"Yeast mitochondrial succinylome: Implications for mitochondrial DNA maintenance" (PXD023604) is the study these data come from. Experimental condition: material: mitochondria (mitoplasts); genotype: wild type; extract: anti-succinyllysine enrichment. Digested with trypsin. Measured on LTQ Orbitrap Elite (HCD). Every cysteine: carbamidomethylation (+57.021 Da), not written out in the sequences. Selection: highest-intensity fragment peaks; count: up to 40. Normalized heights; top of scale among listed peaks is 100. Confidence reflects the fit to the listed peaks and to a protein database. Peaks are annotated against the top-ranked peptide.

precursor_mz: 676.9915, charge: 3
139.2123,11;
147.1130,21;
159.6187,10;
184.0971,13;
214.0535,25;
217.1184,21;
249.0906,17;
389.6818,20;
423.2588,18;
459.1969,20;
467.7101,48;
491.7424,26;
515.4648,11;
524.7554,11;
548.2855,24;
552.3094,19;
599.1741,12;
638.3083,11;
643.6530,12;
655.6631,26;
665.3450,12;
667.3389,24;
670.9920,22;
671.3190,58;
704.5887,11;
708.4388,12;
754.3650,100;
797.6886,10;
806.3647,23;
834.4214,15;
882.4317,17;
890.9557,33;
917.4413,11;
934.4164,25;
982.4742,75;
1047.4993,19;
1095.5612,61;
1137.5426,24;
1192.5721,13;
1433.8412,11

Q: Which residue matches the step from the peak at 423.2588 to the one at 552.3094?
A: The distance between the peaks is 129.0506, which fits the residue mass of glutamate (E), 129.0426.

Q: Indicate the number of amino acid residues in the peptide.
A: The peptide has 15 residues.

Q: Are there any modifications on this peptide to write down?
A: Yes, the peptide has oxidation on M2 and succinylation on K9.

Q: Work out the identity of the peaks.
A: y1 (147.11), b2 (249.09), y3 (423.26), b7-NH3^2+ (459.20), b7^2+ (467.71), y7^2+ (491.74), y8^2+ (548.29), y4 (552.31), b9^2+ (638.31), p-CH4SO^3+ (655.66), y5 (667.34), p-H2O^3+ (670.99), p-NH3^3+ (671.32), y6 (754.37), b6 (806.36), y13-NH3^2+ (882.43), y13^2+ (890.96), b7 (934.42), y7 (982.47), b8 (1047.50), y8 (1095.56)

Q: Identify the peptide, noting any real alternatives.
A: TM[Oxidation]NKEWQLK[Succinyl]SDEYLK
P(correct): 99%

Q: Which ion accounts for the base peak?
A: You are looking at y6 at m/z 754.3650, which corresponds to the last 6 residues (SDEYLK), charge 1+.

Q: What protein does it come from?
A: Cytochrome c oxidase subunit 5A, mitochondrial (COX5A, P00424), residues 123 to 137.

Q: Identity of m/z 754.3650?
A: Peak m/z 754.3650 -> y6: the last 6 residues (SDEYLK), charge 1+.